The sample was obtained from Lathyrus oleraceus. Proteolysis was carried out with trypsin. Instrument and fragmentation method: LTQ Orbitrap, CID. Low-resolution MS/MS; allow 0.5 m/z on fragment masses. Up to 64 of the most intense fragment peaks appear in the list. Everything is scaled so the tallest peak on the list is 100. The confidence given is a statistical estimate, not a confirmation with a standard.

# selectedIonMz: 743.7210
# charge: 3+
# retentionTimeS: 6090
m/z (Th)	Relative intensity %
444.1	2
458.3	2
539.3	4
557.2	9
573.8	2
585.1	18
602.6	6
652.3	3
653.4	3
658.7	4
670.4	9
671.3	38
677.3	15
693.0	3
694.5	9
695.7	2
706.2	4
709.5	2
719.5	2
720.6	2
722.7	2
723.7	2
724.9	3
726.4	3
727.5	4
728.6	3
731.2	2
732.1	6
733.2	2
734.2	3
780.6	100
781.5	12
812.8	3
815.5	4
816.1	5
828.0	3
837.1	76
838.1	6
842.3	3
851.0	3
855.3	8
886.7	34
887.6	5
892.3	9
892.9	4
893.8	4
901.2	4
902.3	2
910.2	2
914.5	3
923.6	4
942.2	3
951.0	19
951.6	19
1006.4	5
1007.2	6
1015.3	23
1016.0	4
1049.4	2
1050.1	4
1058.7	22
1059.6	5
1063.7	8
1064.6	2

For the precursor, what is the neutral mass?
Result 2228.141 Da; calc: (m/z − 1.00728) × 3.

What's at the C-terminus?
The residue is lysine (K).

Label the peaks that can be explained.
780.6: y14++
837.1: y15++
671.3: b13++
886.7: y16++
1015.3: y18++
1058.7: y19++
951.0: y17++
677.3: y18+++
670.4: b6+
694.5: y12++
557.2: b5+
727.5: b7+
842.3: b8+
458.3: b4+

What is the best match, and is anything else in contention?
ISQEVLGDALGEEFKGYVFK
Confidence in the match: 0.99
Other contenders: nothing close

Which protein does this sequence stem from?
40S ribosomal protein S6 (KIW84_072990, A0A9D4VMF3, Pisum sativum), residues 32 to 51.